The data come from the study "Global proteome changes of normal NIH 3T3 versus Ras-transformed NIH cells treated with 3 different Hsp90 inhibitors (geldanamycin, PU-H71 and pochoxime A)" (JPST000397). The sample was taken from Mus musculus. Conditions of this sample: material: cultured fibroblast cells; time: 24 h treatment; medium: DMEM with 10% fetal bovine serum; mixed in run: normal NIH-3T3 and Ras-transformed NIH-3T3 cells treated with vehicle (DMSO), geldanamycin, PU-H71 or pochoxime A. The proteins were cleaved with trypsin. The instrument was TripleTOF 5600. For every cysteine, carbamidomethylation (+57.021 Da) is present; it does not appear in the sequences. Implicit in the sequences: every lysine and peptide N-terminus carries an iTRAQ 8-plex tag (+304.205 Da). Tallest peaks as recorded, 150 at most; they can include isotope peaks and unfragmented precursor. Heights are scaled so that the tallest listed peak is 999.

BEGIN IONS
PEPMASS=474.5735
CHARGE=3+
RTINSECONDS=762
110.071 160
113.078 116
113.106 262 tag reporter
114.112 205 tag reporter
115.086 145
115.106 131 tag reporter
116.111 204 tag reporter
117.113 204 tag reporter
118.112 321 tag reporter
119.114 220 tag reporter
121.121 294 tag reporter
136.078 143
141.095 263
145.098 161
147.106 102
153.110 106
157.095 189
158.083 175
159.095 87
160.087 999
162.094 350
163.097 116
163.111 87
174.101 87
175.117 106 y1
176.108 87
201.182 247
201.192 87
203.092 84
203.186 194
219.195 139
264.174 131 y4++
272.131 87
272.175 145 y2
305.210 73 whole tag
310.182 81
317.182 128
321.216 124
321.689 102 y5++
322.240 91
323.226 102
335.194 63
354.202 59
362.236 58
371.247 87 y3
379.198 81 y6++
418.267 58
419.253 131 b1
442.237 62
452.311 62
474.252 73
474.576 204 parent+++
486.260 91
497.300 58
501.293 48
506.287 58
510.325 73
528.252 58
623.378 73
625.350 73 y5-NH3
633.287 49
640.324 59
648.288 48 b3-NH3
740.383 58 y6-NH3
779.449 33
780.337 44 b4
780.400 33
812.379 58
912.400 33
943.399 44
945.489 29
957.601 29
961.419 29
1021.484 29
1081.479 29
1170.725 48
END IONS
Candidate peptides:
- NMDDDRVPR: probable
Calculated mass: 1420.7036 Da; Precursor mass error: -3.4 ppm; Bonds covered: 7 of 8; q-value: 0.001; Protein: Eukaryotic translation initiation factor 3 subunit A (Eif3a, P23116); Protein positions: 1112-1120; Protein's organism: Mus musculus; Precursor neutral mass: 1420.699 Da; Residues whose order the peaks leave open: M2-D3